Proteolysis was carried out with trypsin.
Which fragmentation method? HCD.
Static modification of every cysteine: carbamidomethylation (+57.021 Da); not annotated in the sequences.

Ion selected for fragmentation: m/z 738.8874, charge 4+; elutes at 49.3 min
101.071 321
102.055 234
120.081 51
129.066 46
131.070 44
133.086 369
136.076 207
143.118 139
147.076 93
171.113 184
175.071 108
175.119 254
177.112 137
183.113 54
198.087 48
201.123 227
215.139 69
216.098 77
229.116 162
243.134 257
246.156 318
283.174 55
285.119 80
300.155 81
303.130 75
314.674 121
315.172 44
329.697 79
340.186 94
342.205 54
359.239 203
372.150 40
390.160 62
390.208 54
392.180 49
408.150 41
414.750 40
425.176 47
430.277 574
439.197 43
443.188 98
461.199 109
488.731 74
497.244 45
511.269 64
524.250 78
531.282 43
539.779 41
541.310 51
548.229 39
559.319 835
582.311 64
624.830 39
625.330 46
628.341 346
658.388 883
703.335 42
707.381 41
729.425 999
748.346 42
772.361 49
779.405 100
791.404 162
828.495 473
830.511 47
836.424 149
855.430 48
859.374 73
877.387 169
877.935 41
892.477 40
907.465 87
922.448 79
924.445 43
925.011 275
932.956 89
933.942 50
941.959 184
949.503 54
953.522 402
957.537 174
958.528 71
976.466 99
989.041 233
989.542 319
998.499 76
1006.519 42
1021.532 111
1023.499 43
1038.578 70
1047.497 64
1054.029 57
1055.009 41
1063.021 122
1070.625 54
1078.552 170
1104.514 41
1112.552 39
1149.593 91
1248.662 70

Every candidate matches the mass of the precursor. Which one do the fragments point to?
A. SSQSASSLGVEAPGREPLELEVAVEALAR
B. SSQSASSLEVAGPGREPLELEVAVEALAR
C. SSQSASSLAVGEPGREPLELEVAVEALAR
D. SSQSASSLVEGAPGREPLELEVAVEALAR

Option B. Match counts for b and y ions: 25 for A, 30 for B, 26 for C and 27 for D.

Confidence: 0.99
Marked peaks: y1 = 175.119; y2 = 246.156; y3 = 359.239; y4 = 430.277; y5 = 559.319; y6 = 658.388; y6^2+ = 329.697; y7 = 729.425; y8 = 828.495; y8^2+ = 414.750; y9 = 957.537; y10 = 1070.625; y17^2+ = 925.011; y18^2+ = 953.522; y19^2+ = 989.041; y20^2+ = 1038.578; b2 = 175.071; b3 = 303.130; b4 = 390.160; b5 = 461.199; b6 = 548.229; b8 = 748.346; b9 = 877.387; b10 = 976.466; b11 = 1047.497; b12 = 1104.514; b19^2+ = 941.959; b20^2+ = 998.499; b21^2+ = 1063.021; b22^2+ = 1112.552; y5-18 = 541.310; b3-18 = 285.119; b4-18 = 372.150; b5-18 = 443.188; b9-18 = 859.374; b19-18^2+ = 932.956; a2 = 147.076; AG internal = 129.066; VA-28 internal = 143.118; VA internal = 171.113; SL-18 internal = 183.113; SQ-18 internal = 198.087; SL internal = 201.123; LE-28 internal = 215.139; SQ internal = 216.098; EV internal = 229.116; LE internal = 243.134; EVA internal = 300.155; EPL internal = 340.186; LEV internal = 342.205; PLELE internal = 582.311; imm. Q = 101.071; imm. E = 102.055; y19^2+ iso1 = 989.542